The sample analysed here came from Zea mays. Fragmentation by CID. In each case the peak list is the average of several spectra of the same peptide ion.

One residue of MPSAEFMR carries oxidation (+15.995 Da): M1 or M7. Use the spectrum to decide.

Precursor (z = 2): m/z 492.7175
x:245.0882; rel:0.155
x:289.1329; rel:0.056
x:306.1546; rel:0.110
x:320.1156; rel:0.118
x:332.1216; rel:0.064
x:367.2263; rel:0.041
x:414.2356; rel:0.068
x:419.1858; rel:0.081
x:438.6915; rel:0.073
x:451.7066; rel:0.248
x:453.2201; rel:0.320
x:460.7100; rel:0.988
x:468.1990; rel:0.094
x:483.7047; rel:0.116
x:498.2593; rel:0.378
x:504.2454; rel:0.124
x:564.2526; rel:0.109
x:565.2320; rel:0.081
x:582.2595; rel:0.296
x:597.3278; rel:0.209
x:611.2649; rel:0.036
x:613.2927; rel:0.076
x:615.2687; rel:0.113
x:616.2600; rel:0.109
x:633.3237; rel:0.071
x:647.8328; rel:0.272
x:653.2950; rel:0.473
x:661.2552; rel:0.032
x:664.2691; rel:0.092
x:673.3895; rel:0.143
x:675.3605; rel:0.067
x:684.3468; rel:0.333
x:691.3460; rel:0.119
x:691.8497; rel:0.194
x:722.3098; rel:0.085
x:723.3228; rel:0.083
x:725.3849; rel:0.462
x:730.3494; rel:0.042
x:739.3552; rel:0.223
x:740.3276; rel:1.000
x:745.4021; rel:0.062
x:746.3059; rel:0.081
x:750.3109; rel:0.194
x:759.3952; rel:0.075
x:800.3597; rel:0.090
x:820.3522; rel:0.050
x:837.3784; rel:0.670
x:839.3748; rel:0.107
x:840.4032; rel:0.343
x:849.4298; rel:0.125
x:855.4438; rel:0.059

M1 carries the modification: M(ox)PSAEFMR. y5 at 653.2950, y6 at 740.3276 and y7 at 837.3784 will fit M1 but will not fit M7.

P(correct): 99%
Matched peaks: b2 245.0882, y2 306.1546, b3 332.1216, y3 453.2201, prec-CH4SO^2 460.7100, b5-CH4SO 468.1990, prec-H2O^2 483.7047, y4-H2O 564.2526, y4-NH3 565.2320, y4 582.2595, b6-CH4SO 615.2687, y5 653.2950, b6-H2O 661.2552, y6-H2O 722.3098, y6 740.3276, b7-CH4SO 746.3059, y7-NH3 820.3522, y7 837.3784